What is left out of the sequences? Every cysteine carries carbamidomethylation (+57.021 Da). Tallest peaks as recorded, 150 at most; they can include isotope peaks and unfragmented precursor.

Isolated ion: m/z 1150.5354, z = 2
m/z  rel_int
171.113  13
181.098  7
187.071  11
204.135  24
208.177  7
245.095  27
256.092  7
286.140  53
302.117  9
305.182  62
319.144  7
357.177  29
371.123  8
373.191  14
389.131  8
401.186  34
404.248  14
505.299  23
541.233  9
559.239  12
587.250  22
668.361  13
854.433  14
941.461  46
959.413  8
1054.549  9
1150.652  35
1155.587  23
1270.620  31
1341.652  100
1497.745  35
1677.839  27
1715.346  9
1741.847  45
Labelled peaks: y2 = 204.135, y3 = 305.182, y4 = 404.248, y5 = 505.299, y6 = 668.361, y8 = 854.433, y9 = 941.461, y10 = 1054.549, y11 = 1155.587, y12 = 1270.620, y13 = 1341.652, y15 = 1497.745, y17 = 1741.847, b2 = 171.113, b3 = 286.140, b4 = 357.177, b6 = 559.239, b10 = 959.413, y17-CH4SO = 1677.839, b6-H2O = 541.233, internal DA = 187.071, internal PM[+15.9949] = 245.095, internal PM[+15.9949]G = 302.117, internal DASD = 389.131, internal PM[+15.9949]GV = 401.186, internal PM[+15.9949]GVAD = 587.250
Candidate peptides:
  AVDASDPM[+15.9949]GVADTLSGEYTVTGK (0.99)
Modified residues: oxidation on M8; Monoisotopic mass: 2299.0526 Da; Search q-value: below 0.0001; Precursor neutral mass: 2299.056 Da; Order taken from the database: A1-V2, S5-D6, P7-M8, G9-V10, G16-E17, G22-K23

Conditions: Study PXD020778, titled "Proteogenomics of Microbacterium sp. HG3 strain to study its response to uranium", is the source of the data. The sample analysed here came from Microbacterium sp. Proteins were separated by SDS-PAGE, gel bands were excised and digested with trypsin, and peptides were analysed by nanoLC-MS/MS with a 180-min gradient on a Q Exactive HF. Sample conditions: strain: HG3. Proteins were cut into peptides with trypsin. The data come from Q Exactive HF.